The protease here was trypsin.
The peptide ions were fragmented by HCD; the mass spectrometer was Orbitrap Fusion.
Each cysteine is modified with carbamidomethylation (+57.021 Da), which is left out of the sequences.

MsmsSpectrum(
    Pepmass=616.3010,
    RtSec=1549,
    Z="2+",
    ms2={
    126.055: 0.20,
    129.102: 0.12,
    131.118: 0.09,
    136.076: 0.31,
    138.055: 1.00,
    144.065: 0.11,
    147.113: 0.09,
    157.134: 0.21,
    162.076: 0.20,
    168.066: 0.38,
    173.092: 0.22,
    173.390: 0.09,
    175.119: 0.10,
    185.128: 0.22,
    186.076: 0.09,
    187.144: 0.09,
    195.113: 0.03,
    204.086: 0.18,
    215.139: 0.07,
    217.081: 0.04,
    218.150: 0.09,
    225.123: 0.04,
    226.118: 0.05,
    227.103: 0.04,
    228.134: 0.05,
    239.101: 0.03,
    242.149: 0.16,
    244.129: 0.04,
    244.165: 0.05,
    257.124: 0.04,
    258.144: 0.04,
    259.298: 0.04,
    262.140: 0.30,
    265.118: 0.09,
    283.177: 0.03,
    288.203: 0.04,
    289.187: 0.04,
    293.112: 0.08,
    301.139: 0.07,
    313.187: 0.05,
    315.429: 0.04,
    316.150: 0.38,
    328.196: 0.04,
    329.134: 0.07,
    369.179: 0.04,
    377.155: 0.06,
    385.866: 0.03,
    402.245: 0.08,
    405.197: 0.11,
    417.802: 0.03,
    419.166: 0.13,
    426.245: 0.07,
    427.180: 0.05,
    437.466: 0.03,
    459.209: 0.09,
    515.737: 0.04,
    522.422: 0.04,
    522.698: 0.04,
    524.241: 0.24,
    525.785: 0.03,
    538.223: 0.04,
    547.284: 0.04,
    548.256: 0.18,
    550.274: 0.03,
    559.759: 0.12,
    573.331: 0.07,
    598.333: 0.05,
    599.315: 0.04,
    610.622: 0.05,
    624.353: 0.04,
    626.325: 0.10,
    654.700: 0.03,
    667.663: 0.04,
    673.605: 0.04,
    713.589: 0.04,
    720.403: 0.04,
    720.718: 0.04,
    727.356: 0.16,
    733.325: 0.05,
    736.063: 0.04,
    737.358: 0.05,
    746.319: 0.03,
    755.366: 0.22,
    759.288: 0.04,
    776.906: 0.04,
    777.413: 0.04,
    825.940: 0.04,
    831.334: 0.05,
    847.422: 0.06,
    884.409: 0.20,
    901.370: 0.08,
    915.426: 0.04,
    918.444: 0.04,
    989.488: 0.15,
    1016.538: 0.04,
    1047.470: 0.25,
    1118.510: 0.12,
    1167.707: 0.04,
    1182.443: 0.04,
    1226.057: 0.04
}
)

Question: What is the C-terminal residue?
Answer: K, lysine.

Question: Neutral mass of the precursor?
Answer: Taking the proton mass 1.00728 off the m/z and then multiplying by 2 gives 1230.587 Da.

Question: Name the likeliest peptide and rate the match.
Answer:
#1 IAYEEAEHAAK 99%

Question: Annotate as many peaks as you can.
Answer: 147.113 (y1), 218.150 (y2), 289.187 (y3), 426.245 (y4), 626.325 (y6), 755.366 (y7), 884.409 (y8), 1047.470 (y9), 524.241 (y9(2+)), 1118.510 (y10), 559.759 (y10(2+)), 185.128 (b2), 129.102 (y1-H2O), 737.358 (y7-H2O), 369.179 (y7-H2O(2+)), 157.134 (a2), 136.076 (immonium Y)

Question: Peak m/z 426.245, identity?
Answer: m/z 426.245 is due to y4, that is, the last 4 residues (HAAK), charge 1+.

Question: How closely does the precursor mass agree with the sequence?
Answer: We calculate m/z 616.3013, so the error is -0.5 ppm.